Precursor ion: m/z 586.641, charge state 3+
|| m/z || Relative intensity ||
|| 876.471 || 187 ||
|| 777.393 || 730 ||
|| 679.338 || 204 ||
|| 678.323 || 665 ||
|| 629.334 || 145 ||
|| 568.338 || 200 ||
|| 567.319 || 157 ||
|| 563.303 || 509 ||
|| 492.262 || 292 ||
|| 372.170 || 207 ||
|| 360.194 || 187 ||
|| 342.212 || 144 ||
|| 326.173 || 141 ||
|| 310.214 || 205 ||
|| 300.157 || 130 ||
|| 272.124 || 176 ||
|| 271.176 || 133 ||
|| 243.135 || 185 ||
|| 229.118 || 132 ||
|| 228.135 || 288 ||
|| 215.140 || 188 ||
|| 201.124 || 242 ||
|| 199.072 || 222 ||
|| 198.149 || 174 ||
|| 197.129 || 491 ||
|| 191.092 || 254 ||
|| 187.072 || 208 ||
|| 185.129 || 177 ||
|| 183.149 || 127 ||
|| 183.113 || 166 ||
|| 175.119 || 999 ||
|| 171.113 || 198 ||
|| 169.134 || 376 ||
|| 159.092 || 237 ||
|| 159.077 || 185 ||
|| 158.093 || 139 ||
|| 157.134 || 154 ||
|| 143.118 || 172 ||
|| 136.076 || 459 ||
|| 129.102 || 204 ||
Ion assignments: y1 (175.119) | y4 (492.262) | y5 (563.303) | y6 (678.323) | y7 (777.393) | y8 (876.471) | y1-17 (158.093) | b2-18 (199.072) | int(PVL) (310.214) | int(PVLAGE) (567.319)
Proposed sequence: ESVPVLAGEVVDASVMR 90%
Monoisotopic mass: 1756.9029 Da
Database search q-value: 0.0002
From protein: Isocitrate dehydrogenase [NADP] (icd2, A0ABY3ZAJ5)
Location: 212-228
Protein's organism: Streptomyces rimosus
Order not fixed by the main ion series: E1-E9, S14-M16

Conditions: Sample from Streptomyces rimosus subsp. rimosus. Sample details: material: cells. The protein sample was treated with trypsin for digestion. Source instrument: Q Exactive HF. Processing: isotope clusters collapsed and converted to charge 1; other peaks left as measured.